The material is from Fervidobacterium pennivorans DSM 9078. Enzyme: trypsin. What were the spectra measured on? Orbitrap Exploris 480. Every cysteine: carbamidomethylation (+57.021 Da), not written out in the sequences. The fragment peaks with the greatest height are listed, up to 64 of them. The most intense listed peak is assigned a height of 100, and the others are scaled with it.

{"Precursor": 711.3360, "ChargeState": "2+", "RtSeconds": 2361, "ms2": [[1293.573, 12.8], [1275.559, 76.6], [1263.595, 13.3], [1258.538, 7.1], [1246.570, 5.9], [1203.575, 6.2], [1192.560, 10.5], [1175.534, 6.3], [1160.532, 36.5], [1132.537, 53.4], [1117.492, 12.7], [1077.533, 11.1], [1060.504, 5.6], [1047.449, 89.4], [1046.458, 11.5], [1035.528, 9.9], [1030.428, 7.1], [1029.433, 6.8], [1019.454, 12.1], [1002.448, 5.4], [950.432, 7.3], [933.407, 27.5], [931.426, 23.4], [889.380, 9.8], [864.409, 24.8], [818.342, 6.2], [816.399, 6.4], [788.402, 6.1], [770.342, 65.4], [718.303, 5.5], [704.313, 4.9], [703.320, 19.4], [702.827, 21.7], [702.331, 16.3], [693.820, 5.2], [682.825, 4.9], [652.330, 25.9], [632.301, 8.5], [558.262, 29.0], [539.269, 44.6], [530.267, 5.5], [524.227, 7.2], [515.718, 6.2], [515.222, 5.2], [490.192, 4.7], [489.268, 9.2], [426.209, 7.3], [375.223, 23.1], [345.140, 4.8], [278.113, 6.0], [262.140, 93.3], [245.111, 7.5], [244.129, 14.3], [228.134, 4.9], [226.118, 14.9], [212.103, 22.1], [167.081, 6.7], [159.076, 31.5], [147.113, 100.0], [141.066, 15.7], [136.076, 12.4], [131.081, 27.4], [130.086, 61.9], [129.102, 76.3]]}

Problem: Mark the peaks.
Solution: y1 147.113, y2 262.140, y3 375.223, y4 489.268, y5 652.330, y7 864.409, y9 1077.533, y9^2+ 539.269, y10 1192.560, y11 1263.595, y11^2+ 632.301, y12^2+ 682.825, b2 159.076, b4 345.140, b6 558.262, b8 770.342, b9 933.407, b10 1047.449, b10^2+ 524.227, b11 1160.532, b12 1275.559, y1-H2O 129.102, y1-NH3 130.086, y2-H2O 244.129, y2-NH3 245.111, y9-NH3 1060.504, y9-H2O^2+ 530.267, y10-NH3 1175.534, y11-NH3 1246.570, b2-H2O 141.066, b3-H2O 212.103, b10-H2O 1029.433, b10-NH3 1030.428, b10-H2O^2+ 515.222, b10-NH3^2+ 515.718, b12-NH3 1258.538, a2 131.081, a10 1019.454, a11 1132.537, prec-H2O^2+ 702.331, prec-NH3^2+ 702.827, int(NL) 228.134, int(YN) 278.113, int(DGRP) 426.209, int(PDYN) 490.192, int(PDYNLD) 718.303, immonium Y 136.076

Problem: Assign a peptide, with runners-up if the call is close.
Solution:
* GTADGRPDYNLDK (prob. 99%)